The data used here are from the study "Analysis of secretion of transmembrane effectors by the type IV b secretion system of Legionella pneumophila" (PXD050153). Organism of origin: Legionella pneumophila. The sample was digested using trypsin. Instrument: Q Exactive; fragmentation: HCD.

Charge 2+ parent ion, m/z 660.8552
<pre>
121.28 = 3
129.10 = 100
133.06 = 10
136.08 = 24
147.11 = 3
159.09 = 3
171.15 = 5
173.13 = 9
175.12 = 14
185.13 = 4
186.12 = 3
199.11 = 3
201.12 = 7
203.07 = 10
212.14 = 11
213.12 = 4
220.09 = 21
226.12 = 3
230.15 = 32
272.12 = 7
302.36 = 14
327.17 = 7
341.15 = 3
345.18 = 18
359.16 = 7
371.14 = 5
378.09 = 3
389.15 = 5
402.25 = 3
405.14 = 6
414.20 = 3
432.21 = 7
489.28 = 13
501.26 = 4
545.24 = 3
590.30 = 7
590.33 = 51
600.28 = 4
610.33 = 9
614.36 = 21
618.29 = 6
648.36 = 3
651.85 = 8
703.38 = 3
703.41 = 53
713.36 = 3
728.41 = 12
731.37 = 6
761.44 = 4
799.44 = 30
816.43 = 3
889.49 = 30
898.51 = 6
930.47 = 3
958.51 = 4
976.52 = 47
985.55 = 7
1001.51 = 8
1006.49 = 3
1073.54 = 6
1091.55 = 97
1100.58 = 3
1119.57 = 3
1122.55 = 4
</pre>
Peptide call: TKDSWITSQVR
Estimated probability: 0.90
Modifications: none; Molecular formula: C57H93N17O19; Calculated mass: 1319.6834 Da; Precursor mass error: +9.4 ppm; Share of listed intensity explained: 57%; Cleavages seen: 9 of 10; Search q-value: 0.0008; Precursor neutral mass: 1319.696 Da; Order not fixed by the main ion series: Q9-V10
Assignments: 175.12: y1+, 402.25: y3+, 489.28: y4+, 590.33: y5+, 703.41: y6+, 889.49: y7+, 976.52: y8+, 1091.55: y9+, 610.33: y10++, 230.15: b2+, 345.18: b3+, 432.21: b4+, 618.29: b5+, 731.37: b6+, 958.51: y8-H2O+, 1073.54: y9-H2O+, 212.14: b2-H2O+, 213.12: b2-NH3+, 327.17: b3-H2O+, 414.20: b4-H2O+, 600.28: b5-H2O+, 713.36: b6-H2O+, 590.30: a5+, 703.38: a6+, 651.85: p-H2O++, 203.07: int DS, 371.14: int DSW-H2O, 389.15: int DSW, 159.09: imm(W)